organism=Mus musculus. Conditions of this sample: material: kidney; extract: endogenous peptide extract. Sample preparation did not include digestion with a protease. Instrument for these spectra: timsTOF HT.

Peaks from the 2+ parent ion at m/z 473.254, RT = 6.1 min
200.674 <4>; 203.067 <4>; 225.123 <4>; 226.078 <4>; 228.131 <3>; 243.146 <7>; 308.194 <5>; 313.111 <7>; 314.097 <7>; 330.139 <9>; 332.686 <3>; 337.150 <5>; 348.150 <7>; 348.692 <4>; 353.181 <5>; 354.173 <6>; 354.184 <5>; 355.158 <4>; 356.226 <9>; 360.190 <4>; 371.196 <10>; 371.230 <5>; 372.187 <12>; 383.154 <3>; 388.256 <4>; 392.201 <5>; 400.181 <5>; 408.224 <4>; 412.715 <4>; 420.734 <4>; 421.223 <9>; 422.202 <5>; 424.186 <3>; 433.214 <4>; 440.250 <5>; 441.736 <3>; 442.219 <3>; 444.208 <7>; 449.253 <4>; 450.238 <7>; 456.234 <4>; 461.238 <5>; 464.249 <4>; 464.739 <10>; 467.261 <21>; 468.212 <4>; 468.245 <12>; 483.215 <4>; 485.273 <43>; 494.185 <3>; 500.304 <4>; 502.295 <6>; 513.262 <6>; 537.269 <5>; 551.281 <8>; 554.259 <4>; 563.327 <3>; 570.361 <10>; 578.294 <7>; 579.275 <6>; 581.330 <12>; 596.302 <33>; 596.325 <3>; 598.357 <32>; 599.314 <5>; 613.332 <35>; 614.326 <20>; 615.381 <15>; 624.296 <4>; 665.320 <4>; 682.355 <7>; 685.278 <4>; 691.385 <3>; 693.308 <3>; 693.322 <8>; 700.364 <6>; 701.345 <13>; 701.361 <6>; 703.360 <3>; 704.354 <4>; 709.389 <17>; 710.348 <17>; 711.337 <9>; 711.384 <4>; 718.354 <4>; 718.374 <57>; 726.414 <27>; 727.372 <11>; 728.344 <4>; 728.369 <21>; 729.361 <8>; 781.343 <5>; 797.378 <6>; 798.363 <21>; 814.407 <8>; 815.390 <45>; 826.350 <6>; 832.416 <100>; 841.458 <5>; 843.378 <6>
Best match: INKELQNS [0.98]
Modified residues: none
Elemental formula: C39H68N12O15
Theoretical neutral mass: 944.4927 Da
Matched intensity: 51%
Bond coverage: 7 of 7
Protein match: Kidney androgen-regulated protein (Kap, P61110)
Species: Mus musculus
Order not fixed by the main ion series: none
Peak annotations: 348.150 -> y3, 461.238 -> y4, 718.374 -> y6, 832.416 -> y7, 228.131 -> b2, 356.226 -> b3, 485.273 -> b4, 598.357 -> b5, 726.414 -> b6, 420.734 -> b7++, 203.067 -> y2-NH3, 330.139 -> y3-H2O, 444.208 -> y4-NH3, 700.364 -> y6-H2O, 701.345 -> y6-NH3, 814.407 -> y7-H2O, 815.390 -> y7-NH3, 467.261 -> b4-H2O, 468.245 -> b4-NH3, 581.330 -> b5-NH3, 709.389 -> b6-NH3, 570.361 -> a5, 464.249 -> precursor-H2O++, 464.739 -> precursor-NH3++, 243.146 -> internal NK, 353.181 -> internal ELQ-H2O, 371.196 -> internal ELQ, 371.230 -> internal KEL, 372.187 -> internal NKE